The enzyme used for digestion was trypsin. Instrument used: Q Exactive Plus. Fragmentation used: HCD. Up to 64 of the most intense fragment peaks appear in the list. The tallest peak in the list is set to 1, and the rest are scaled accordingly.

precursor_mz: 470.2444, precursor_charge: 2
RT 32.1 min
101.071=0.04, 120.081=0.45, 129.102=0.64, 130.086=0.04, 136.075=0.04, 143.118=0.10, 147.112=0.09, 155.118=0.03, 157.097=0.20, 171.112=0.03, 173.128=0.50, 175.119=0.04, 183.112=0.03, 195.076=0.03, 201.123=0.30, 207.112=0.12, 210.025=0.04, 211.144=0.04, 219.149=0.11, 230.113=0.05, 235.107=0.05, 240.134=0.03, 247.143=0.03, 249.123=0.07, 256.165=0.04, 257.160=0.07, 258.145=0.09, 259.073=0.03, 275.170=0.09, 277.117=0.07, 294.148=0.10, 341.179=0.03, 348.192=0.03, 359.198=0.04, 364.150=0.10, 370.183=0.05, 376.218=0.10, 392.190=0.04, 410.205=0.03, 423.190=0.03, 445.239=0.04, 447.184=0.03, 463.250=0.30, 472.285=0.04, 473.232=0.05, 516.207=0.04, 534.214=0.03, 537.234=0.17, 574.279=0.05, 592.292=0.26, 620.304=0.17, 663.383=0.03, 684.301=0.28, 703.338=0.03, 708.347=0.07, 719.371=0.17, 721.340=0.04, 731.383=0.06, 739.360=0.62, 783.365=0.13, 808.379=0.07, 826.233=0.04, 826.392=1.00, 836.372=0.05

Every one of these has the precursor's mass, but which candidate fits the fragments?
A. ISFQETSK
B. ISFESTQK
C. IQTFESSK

Candidate B, ISFESTQK. b and y ions matched to peaks: 7 for A, 10 for B and 2 for C.

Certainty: 0.99
Matched peaks: 147.112 y1+, 275.170 y2+, 376.218 y3+, 463.250 y4+, 592.292 y5+, 739.360 y6+, 370.183 y6++, 826.392 y7+, 201.123 b2+, 348.192 b3+, 129.102 y1-H2O+, 130.086 y1-NH3+, 257.160 y2-H2O+, 258.145 y2-NH3+, 445.239 y4-H2O+, 574.279 y5-H2O+, 808.379 y7-H2O+, 183.112 b2-H2O+, 173.128 a2+, 207.112 int(SF-CO), 230.113 int(TQ), 235.107 int(SF), 249.123 int(FE-CO), 277.117 int(FE), 364.150 int(SFE), 101.071 imm(Q), 120.081 imm(F)